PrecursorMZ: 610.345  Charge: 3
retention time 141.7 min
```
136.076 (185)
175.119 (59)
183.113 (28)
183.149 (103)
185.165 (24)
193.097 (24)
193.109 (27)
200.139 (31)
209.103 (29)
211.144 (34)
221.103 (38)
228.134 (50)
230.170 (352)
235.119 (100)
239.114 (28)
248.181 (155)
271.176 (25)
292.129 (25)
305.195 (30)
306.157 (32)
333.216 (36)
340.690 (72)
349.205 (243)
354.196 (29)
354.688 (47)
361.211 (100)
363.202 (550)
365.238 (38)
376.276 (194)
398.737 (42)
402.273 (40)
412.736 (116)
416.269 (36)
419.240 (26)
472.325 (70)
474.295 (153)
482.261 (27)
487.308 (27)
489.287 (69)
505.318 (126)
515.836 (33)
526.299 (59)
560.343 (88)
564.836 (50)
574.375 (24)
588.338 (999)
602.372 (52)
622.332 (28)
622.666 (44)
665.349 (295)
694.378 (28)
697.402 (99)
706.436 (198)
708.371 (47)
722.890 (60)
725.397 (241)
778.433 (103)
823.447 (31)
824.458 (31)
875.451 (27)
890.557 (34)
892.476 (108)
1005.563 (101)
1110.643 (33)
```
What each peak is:
376.276: y1
505.318: y2
665.349: y3
778.433: y4
892.476: y5
1005.563: y6
361.211: b1
474.295: b2
588.338: b3
725.397: b4
363.202: b4^2+
824.458: b5
412.736: b5^2+
526.299: b7^2+
487.308: y2-H2O
875.451: y5-NH3
708.371: b4-NH3
354.196: b4-H2O^2+
354.688: b4-NH3^2+
333.216: a1
560.343: a3
697.402: a4
200.139: internal-LN-CO
228.134: internal-LN
230.170: whole tag
ID: (tmt)-MLNHVLNIC(cam)EK(tmt) 99%
Modified residues: a TMT 6/10/11-plex tag on the N-terminus, carbamidomethylation on C9 and a TMT 6/10/11-plex tag on K11
Cleavages seen: 10 of 10
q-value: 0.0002
From protein: N-alpha-acetyltransferase 50 (NAA50, Q9GZZ1)
Residues: 92-102
Organism: Homo sapiens
Neutral mass: 1828.013 Da

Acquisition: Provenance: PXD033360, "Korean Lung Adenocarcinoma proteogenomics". The biological material was derived from Homo sapiens. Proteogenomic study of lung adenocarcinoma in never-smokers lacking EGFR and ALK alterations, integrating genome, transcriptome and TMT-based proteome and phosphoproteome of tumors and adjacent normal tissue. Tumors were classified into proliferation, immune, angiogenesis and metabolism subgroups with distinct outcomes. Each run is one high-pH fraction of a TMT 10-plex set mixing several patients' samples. Conditions of this sample: material: lung tissue; clinical group: never-smoker lung adenocarcinoma without EGFR or ALK alteration; extract: tryptic peptides, high-pH reversed-phase fraction, global proteome; fraction: 21. The enzyme used for digestion was trypsin. Spectra were recorded on Q Exactive using HCD fragmentation.